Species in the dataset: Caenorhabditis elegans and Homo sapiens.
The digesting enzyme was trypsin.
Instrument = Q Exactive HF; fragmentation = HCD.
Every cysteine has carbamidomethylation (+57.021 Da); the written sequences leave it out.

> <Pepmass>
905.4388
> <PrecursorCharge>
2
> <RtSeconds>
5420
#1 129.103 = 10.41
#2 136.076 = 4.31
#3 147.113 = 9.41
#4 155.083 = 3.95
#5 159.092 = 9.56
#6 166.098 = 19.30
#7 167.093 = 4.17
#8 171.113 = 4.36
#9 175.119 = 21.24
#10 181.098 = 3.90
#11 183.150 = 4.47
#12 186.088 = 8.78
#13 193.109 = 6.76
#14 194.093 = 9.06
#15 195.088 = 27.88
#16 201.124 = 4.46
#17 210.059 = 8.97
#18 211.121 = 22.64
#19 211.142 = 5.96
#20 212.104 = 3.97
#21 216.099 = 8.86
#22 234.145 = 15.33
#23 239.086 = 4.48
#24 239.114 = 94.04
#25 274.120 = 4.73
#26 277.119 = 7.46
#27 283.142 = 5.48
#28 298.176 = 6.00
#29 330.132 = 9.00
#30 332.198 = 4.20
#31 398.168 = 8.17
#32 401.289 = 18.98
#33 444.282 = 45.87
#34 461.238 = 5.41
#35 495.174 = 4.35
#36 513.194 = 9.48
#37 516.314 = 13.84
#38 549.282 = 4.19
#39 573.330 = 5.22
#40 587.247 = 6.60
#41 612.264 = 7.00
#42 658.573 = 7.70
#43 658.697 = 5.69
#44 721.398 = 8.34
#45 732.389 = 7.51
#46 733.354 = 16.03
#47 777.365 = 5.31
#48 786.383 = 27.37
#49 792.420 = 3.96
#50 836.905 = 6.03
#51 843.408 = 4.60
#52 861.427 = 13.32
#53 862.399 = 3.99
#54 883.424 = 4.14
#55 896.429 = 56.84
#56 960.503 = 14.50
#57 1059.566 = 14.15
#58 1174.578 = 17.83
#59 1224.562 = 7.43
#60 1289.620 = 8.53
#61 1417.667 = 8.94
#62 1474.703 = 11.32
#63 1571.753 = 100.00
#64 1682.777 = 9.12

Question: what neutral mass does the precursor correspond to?
First m/z − 1.00728, then × 2: 1808.863 Da.

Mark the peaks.
y_1 at 175.119; y_3 at 401.289; y_4 at 516.314; y_6 at 732.389; y_7 at 861.427; y_8 at 960.503; y_9 at 1059.566; y_11 at 1289.620; y_14 at 1474.703; y_15 at 1571.753; y_15(2+) at 786.383; y_16(2+) at 836.905; b_2 at 239.114; a_2 at 211.121; prec-H2O(2+) at 896.429; PG internal at 155.083; GGA internal at 186.088; PGG internal at 212.104; PGGA internal at 283.142; DDV internal at 330.132; PGGAD internal at 398.168; PGGADD internal at 513.194

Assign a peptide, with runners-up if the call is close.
{"HTPGGADDVVETDDLIR": "near certain, 99%"}

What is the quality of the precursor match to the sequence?
+5.0 ppm, based on a calculated m/z of 905.4343.